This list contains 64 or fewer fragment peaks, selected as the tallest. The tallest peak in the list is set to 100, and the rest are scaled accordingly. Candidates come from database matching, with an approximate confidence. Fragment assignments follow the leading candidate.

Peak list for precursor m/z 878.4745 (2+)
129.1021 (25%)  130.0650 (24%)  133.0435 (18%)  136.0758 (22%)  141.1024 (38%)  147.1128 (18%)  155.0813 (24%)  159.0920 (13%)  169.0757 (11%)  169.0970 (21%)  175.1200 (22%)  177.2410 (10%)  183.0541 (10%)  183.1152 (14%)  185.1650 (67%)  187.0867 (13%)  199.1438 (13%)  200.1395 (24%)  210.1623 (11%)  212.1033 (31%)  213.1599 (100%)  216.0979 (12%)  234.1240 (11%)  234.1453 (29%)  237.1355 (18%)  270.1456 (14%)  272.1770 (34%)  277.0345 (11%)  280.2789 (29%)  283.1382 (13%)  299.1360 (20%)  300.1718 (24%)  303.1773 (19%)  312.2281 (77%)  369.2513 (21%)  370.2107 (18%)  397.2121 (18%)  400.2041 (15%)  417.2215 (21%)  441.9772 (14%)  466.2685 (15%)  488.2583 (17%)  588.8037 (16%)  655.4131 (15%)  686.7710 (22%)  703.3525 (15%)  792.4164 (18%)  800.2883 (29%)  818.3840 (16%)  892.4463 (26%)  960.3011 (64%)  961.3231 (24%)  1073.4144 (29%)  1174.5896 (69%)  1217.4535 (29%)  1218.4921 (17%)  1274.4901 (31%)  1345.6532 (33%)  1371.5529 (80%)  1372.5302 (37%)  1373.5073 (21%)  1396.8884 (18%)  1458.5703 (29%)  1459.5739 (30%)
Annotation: 147.1128 = y1+, 234.1453 = y2+, 1174.5896 = y11+, 1345.6532 = y13+, 213.1599 = b2+, 312.2281 = b3+, 129.1021 = y1-H2O+, 185.1650 = a2+, 283.1382 = NPA internal, 369.2513 = IVVG internal, 370.2107 = VVGN internal, 133.0435 = immonium C(cam)
Best candidate: VIVVGNPANTNGC(cam)ILSK (high)
PTMs: carbamidomethylation on C13 | Formula: C75H130N22O24S | Precursor error: -0.3 ppm | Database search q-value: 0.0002 | Organism: Elysia crispata

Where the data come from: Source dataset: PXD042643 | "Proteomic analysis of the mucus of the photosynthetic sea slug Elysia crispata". Sample organism: Elysia crispata. The study characterises the protein composition of mucus secreted by the photosynthetic sea slug Elysia crispata. Mucus was collected from laboratory-reared adults as three pooled samples (seven animals each) to assess sampling reproducibility and annotate mucus protein functions. Sample details: material: mucus; time: adult. The protein sample was treated with trypsin for digestion. Measured on Q Exactive (HCD).